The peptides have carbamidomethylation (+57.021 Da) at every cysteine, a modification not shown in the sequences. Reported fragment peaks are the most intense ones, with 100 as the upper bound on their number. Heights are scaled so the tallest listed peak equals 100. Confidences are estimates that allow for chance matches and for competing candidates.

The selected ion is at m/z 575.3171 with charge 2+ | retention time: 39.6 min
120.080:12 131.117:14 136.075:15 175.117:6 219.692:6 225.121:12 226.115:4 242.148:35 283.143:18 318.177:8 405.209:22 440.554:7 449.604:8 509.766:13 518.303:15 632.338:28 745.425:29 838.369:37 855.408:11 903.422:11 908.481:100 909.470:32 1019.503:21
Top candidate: LQYLNLSGNK
Confidence in the match: very high
Modified residues: none; Elemental formula: C51H84N14O16; Calculated monoisotopic mass: 1148.6190 Da; Precursor error: +0.6 ppm; Backbone bonds with an ion: 6 of 9; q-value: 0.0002; Stretches of unproven order: L1-Q2, G8-K10
Marked peaks: 136.075: Y immonium | 225.121: b2-NH3 | 242.148: b2 | 318.177: y3 | 405.209: b3 | 509.766: y9-H2O++ | 518.303: b4 | 632.338: b5 | 745.425: b6 | 908.481: y8 | 1019.503: y9-NH3

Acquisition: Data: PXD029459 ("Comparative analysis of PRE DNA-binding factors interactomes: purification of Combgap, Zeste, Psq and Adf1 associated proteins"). The sample is from Drosophila melanogaster. Affinity purification coupled to mass spectrometry was used to identify proteins associated with four Polycomb Response Element DNA-binding factors (Combgap, Psq, Zeste and Adf1) in Drosophila. Nuclear extracts from S2 cells were immunoprecipitated with polyclonal antibodies against each factor or with non-immune rabbit IgG as a control, each in triplicate. Recorded for this sample: strain: S2 cells; material: nuclear extract; extract: immunoprecipitation eluate. Digestion was done with trypsin. Spectrometer: Orbitrap Fusion Lumos.